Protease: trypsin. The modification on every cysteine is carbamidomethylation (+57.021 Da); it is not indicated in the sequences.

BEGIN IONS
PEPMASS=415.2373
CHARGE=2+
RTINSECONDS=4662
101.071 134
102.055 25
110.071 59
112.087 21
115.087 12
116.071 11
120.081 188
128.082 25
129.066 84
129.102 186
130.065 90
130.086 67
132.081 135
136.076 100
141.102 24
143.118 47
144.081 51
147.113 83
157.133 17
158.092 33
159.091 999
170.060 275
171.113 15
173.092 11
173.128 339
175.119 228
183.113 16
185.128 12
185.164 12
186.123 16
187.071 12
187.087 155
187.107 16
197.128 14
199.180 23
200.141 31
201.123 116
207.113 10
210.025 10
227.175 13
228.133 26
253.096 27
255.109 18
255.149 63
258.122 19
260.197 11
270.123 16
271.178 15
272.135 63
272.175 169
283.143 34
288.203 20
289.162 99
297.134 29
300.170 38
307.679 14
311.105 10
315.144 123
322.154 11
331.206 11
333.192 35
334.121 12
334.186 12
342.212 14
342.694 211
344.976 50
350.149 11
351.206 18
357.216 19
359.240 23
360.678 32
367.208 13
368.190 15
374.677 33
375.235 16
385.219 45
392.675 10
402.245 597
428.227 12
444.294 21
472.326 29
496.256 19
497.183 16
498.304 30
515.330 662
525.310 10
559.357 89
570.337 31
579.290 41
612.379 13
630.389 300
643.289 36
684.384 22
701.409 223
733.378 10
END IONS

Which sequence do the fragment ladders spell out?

The precursor sits at m/z 415.2373 with charge 2+, so the neutral mass is 828.460 Da.

Beginning at water plus a proton (19.018), read the y ions from the C-terminus:
y1 175.119: +156.101 = R
y2 289.162: +114.043 = N
y3 402.245: +113.083 = L/I
y4 515.330: +113.085 = L/I
y5 701.409: +186.079 = W
From: last y ion; to: whole peptide (MH+); difference: 128.06 = a gap (could be Q, or A + G, in either order)

Reading the b ions from the N-terminus, with a proton (1.007) as the start:
b(n) 129.066: +128.059 = a gap (could be Q, or A + G, in either order)
b(n) 315.144: +186.078 = W
b(n) 428.227: +113.083 = L/I
Delta mass, final b ion to full peptide (MH+ minus water): 383.23 = a gap, left open

Result: (128.059 Da)WLLNR, incomplete where a mass is shown. I and L are not distinguished.

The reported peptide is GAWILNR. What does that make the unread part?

GA weighs 128.059, for the gap of 128.059.
The peptide's calculated mass is 828.461 Da.

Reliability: 0.98
Interpreted peaks: a2 101.07, Imm-R-NH3 112.09, b2 129.07, y1-NH3 158.09, Imm-W 159.09, y1 175.12, int. IL-CO 199.18, int. LN-CO 200.14, int. IL 227.18, int. LN 228.13, int. AW 258.12, y2-NH3 272.14, int. WI-CO 272.18, y2 289.16, b3-H2O 297.13, int. WI 300.17, b3 315.14, y5-NH3^2 342.69, y5^2 351.21, y3-NH3 385.22, y3 402.25, b4 428.23, y4-NH3 498.30, y4 515.33, y5-NH3 684.38, y5 701.41